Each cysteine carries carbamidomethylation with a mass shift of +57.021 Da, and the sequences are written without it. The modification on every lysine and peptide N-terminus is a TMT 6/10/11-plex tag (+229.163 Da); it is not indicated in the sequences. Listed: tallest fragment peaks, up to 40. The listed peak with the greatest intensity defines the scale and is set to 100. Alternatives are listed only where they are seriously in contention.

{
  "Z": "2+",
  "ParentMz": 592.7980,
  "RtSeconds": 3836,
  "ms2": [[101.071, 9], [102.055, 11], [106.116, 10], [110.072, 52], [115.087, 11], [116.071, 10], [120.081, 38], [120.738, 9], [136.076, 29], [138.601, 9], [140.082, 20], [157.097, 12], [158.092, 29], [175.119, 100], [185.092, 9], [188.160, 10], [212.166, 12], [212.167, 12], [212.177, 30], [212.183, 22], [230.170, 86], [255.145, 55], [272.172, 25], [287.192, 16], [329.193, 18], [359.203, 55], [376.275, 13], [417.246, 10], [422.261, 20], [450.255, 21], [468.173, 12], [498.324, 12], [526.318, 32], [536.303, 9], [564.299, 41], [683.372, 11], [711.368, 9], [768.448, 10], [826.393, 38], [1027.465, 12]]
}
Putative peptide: GYNFDSPR (99%)
Molecular formula: C50[13C]4H78N13[15N]O16 | Theoretical neutral mass: 1183.5825 Da | Intensity explained: 64% | Backbone bonds with an ion: 7 of 7 | Protein: WD repeat-containing protein 26 homolog (CG7611, Q7K0L4) | Measured neutral mass: 1183.581 Da | Residues the ladder does not order: none
Annotated peaks:
175.119 y1
272.172 y2
359.203 y3
287.192 b1
450.255 b2
564.299 b3
711.368 b4
826.393 b5
158.092 y1-NH3
255.145 y2-NH3
422.261 a2
536.303 a3
683.372 a4
157.097 SP-CO internal
185.092 SP internal
120.081 immonium F
136.076 immonium Y
230.170 tag ion

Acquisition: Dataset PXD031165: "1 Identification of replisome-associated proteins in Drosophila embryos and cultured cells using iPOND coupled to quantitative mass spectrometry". Sample organism: Drosophila melanogaster. Recorded for this sample: material: whole embryos; time: 3-5 h after egg laying (post-MZT); extract: iPOND streptavidin pull-down of EdU-labelled nascent chromatin; multiplexed conditions: EdU pulse and thymidine chase replicates. The protein sample was treated with trypsin for digestion. The technique used to fragment the peptides was HCD.